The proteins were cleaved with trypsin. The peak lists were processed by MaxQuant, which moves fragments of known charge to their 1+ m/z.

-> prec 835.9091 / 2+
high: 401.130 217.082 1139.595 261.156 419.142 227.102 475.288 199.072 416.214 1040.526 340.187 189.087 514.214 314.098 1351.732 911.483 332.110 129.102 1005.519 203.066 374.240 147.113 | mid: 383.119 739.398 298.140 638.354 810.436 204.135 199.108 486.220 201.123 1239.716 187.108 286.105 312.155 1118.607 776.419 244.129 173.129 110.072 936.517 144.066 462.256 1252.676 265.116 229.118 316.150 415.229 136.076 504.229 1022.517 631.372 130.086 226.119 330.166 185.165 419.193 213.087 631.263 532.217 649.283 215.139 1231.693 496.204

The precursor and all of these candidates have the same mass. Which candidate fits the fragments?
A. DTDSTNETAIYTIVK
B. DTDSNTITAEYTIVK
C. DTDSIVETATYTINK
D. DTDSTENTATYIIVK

C

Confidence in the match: 99%
Matched peaks: 401.130 is b4-H2O; 217.082 is b2; 1139.595 is y10; 261.156 is y2; 419.142 is b4; 475.288 is y4; 199.072 is b2-H2O; 1040.526 is y9; 189.087 is a2; 514.214 is b5-H2O; 314.098 is b3-H2O; 911.483 is y8; 332.110 is b3; 129.102 is y1-H2O; 203.066 is internal DS; 374.240 is y3; 147.113 is y1; 739.398 is y6; 298.140 is internal DSI-H2O; 638.354 is y5; 810.436 is y7; 201.123 is internal SI; 312.155 is internal VET-H2O; 244.129 is y2-NH3; 173.129 is internal SI-CO; 1252.676 is y11; 265.116 is internal TY; 229.118 is internal VE; 316.150 is internal DSI; 136.076 is immonium Y; 1022.517 is y9-H2O; 130.086 is y1-NH3; 330.166 is internal VET; 215.139 is internal TI